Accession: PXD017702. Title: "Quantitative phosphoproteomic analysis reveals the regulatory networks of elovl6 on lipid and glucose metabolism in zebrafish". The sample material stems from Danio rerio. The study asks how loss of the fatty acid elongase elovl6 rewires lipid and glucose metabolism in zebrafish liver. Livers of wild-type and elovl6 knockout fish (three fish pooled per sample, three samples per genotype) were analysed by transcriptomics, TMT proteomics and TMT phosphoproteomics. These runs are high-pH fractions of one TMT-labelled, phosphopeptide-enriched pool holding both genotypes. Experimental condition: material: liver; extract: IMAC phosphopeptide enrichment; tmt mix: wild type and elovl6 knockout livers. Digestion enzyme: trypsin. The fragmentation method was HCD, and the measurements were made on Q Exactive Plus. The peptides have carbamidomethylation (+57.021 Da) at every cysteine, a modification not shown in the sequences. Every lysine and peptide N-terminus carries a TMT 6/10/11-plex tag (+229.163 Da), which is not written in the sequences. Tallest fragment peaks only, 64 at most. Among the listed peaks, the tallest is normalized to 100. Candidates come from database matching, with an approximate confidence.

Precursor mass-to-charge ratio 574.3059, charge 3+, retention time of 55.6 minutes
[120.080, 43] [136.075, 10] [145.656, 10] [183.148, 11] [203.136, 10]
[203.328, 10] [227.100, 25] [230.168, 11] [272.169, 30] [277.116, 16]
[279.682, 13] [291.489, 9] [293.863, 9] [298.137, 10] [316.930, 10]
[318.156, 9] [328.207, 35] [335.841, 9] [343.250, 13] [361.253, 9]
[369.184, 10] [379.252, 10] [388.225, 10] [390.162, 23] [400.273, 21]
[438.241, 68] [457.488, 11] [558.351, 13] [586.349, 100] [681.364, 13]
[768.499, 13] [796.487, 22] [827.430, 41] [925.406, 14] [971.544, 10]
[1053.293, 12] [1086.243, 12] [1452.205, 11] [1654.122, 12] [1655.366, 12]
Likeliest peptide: IGWPIFEIPS[Phospho]PR (high)
Elemental formula: C77[13C]4H123N17[15N]O21P | Theoretical neutral mass: 1719.8952 Da | Intensity explained: 53% | Cleavages seen: 5 of 11 | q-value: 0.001 | Protein: Mitogen-activated protein kinase kinase kinase 4 (map3k4, A0A0R4IK63) | Location: 381-392 | Measured neutral mass: 1719.896 Da | Stretches of unproven order: P4-I5, F6-S10, P11-R12
Peak identities:
* 120.080 = Imm-F
* 230.168 = whole tag
* 272.169 = y2+
* 277.116 = internal FE
* 343.250 = b1+
* 400.273 = b2+
* 438.241 = y4-H3PO4+
* 558.351 = a3+
* 586.349 = b3+
* 796.487 = b5+
* 827.430 = y7-H3PO4+
* 925.406 = y7+